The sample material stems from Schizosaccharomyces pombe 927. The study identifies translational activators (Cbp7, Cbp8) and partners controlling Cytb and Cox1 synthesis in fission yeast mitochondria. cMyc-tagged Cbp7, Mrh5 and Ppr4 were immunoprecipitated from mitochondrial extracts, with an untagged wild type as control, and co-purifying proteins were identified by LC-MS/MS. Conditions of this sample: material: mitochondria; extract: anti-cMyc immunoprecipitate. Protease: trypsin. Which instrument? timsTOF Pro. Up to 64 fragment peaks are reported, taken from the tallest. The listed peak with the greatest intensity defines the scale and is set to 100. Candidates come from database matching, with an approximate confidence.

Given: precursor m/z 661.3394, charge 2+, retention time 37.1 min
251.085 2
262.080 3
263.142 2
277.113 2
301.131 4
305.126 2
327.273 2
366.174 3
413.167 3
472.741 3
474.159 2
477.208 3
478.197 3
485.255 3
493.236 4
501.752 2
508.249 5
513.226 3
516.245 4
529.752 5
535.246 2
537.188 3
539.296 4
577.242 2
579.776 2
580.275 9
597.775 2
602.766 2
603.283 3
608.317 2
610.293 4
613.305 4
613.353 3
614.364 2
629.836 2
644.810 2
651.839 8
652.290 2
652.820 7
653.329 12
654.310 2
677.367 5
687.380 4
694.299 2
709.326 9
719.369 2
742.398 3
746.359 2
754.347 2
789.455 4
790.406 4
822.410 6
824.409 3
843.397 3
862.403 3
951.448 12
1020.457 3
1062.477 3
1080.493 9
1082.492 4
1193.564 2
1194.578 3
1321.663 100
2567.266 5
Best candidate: KIEELESSC(cam)VK (confident, 99%)
PTMs: carbamidomethylation on C9 | Theoretical neutral mass: 1320.6595 Da | Mass error: +3.6 ppm | Matched intensity: 53% | Cleavages seen: 7 of 10 | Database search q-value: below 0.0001 | Organism: Schizosaccharomyces pombe | Observed mass: 1320.664 Da | Stretches of unproven order: S8-K11
Identified fragments: 493.24 [y4]; 529.75 [b9-H2O^2+]; 579.78 [b10-NH3^2+]; 580.28 [y5]; 613.35 [b5]; 652.82 [precursor-NH3^2+]; 709.33 [y6]; 742.40 [b6]; 822.41 [y7]; 951.45 [y8]; 1062.48 [y9-H2O]; 1080.49 [y9]; 1193.56 [y10]; 1194.58 [y10 iso1]; 1321.66 [precursor]